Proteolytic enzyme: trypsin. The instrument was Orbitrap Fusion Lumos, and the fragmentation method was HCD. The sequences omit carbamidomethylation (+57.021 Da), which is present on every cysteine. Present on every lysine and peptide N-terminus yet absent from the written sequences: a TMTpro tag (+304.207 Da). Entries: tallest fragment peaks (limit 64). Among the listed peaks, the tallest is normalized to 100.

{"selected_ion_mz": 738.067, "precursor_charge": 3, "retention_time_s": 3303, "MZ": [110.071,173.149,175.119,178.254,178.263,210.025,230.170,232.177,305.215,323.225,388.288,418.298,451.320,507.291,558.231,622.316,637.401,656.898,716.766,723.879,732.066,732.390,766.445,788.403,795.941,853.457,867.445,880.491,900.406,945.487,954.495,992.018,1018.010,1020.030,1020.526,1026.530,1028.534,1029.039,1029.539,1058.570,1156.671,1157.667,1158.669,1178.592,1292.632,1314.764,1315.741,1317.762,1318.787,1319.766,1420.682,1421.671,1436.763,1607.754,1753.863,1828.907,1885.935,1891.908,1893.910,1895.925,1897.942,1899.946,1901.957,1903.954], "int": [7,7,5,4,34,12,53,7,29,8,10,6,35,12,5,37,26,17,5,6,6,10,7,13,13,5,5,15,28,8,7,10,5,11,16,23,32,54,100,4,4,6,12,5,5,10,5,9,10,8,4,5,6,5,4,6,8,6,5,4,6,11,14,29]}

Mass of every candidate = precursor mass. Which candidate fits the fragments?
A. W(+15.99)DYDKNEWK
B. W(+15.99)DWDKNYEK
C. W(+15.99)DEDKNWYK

A, namely W(+15.99)DYDKNEWK.

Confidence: 0.90
Explained peaks: 451.320 [y(1)] | 637.401 [y(2)] | 766.445 [y(3)] | 880.491 [y(4)] | 656.898 [y(5)++] | 795.941 [y(7)++] | 853.457 [y(8)++] | 507.291 [b(1)] | 622.316 [b(2)] | 900.406 [b(4)] | 723.879 [b(6)++] | 788.403 [b(7)++] | 732.066 [prec-H2O+++] | 732.390 [prec-NH3+++] | 305.215 [intact tag]